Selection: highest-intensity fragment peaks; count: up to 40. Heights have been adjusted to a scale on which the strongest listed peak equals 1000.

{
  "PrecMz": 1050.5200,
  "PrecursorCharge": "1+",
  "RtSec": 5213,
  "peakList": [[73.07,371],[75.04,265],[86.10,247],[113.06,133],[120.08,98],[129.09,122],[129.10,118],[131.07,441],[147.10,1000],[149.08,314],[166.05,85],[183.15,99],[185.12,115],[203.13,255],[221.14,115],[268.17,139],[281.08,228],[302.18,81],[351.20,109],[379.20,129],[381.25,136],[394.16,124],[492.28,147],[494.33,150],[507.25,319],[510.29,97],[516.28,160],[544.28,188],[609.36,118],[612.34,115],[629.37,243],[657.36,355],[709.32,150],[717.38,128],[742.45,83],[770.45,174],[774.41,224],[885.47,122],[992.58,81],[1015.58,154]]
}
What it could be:
  FEGPILLDM(+15.99): 0.99
Chemical formula: C48H75N9O15S | Monoisotopic mass: 1049.5103 Da | Explained intensity: 39% | Protein match: Zinc finger protein 292 (ZNF292, O60281) | Organism: Homo sapiens | Observed mass: 1049.513 Da | Order taken from the database: F1-E2, P4-I5
Peak labels: 86.10 -> imm. L/I, 120.08 -> imm. F, 166.05 -> y1, 268.17 -> GPI internal, 281.08 -> y2, 381.25 -> GPIL internal, 394.16 -> y3, 507.25 -> y4, 516.28 -> a5, 544.28 -> b5, 629.37 -> a6, 657.36 -> b6, 717.38 -> y6, 742.45 -> a7, 770.45 -> b7, 774.41 -> y7, 885.47 -> b8

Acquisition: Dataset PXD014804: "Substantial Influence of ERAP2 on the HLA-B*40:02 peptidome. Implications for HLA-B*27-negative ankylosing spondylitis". Species sampled: Homo sapiens. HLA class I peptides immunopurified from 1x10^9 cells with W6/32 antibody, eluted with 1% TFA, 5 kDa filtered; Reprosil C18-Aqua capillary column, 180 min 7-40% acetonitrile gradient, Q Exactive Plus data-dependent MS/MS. The sample: strain: HMy2.C1R transfected with HLA-B*40:02; material: B lymphoblastoid cells; extract: HLA class I-bound peptides (W6/32 immunoaffinity, acid elution). Digestion enzyme: none used. Fragmentation by HCD.